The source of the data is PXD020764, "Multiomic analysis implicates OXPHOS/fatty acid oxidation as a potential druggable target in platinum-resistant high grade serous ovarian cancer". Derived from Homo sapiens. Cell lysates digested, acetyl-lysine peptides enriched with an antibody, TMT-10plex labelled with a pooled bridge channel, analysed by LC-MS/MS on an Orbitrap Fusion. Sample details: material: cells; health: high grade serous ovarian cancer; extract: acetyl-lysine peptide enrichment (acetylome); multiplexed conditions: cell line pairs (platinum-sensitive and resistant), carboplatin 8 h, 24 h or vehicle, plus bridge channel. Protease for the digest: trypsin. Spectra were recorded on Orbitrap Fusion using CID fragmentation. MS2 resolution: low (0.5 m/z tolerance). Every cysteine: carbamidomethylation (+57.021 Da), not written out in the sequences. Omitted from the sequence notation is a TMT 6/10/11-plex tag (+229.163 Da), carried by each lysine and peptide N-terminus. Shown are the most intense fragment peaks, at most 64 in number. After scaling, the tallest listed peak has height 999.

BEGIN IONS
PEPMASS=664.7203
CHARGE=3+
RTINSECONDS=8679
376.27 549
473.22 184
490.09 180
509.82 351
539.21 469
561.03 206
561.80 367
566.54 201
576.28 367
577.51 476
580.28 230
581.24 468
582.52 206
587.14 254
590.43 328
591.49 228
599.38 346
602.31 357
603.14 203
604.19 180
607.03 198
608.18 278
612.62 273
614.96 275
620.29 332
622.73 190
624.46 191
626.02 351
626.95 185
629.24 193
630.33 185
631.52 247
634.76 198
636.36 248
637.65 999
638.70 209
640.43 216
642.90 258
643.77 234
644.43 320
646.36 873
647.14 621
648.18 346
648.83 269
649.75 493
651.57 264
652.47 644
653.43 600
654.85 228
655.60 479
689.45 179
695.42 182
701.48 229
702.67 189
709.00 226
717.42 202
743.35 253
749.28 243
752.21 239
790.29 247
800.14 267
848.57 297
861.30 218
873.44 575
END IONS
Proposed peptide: FTLGTVLGLATLHTYR, 0.90
Modified residues: only the fixed ones; Theoretical neutral mass: 1991.1407 Da; Precursor mass error: -0.8 ppm; Backbone bonds with an ion: 7 of 15; Protein: Sphingosine kinase 2 (SPHK2, Q9NRA0); Residues: 358-373; Taxon: Homo sapiens; Measured neutral mass: 1991.139 Da; Order not fixed by the main ion series: F1-L3, G4-V6, L7-G8, H13-R16
Identified fragments: 509.82 (b8 2+), 566.54 (b9 2+), 576.28 (y4), 602.31 (b10 2+), 652.47 (b11 2+), 689.45 (y5), 701.48 (y13 2+), 709.00 (b12 2+), 790.29 (y6), 848.57 (b6), 861.30 (y7)